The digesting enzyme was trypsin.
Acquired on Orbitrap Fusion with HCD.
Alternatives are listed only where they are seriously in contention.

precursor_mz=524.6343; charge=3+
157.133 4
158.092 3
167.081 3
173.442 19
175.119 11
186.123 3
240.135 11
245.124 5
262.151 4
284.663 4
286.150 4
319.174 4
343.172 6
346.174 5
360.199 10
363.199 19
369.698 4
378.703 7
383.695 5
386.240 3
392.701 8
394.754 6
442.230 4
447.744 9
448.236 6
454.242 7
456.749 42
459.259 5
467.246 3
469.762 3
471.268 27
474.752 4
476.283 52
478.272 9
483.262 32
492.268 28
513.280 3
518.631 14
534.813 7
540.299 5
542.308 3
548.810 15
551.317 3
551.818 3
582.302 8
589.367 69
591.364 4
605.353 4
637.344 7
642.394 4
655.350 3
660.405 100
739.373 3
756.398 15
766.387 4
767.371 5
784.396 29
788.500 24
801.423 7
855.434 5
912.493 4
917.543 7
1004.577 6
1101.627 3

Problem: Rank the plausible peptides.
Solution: REGKPSEKAILTSR
Certainty: 0.99

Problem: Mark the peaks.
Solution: [(158.092, "y1-NH3"), (175.119, "y1"), (186.123, "GK internal"), (245.124, "y2-NH3"), (262.151, "y2"), (284.663, "b5 2+"), (286.150, "b2"), (319.174, "b6-H2O 2+"), (343.172, "b3"), (346.174, "y3-NH3"), (363.199, "y3"), (383.695, "b7-H2O 2+"), (386.240, "y7-NH3 2+"), (392.701, "b7 2+"), (394.754, "y7 2+"), (442.230, "KPSE internal"), (447.744, "b8-H2O 2+"), (448.236, "b8-NH3 2+"), (454.242, "b4-NH3"), (456.749, "b8 2+"), (459.259, "y4-NH3"), (471.268, "b4"), (476.283, "y4"), (483.262, "b9-H2O 2+"), (492.268, "b9 2+"), (518.631, "precursor-H2O 3+"), (540.299, "b10-NH3 2+"), (542.308, "y10-H2O 2+"), (548.810, "b10 2+"), (551.317, "y10 2+"), (551.818, "y10 2+ M+1"), (589.367, "y5"), (605.353, "b11 2+"), (637.344, "b6-H2O"), (642.394, "y6-H2O"), (655.350, "b6"), (660.405, "y6"), (756.398, "a7"), (766.387, "b7-H2O"), (767.371, "b7-NH3"), (784.396, "b7"), (788.500, "y7"), (912.493, "b8"), (917.543, "y8"), (1004.577, "y9"), (1101.627, "y10")]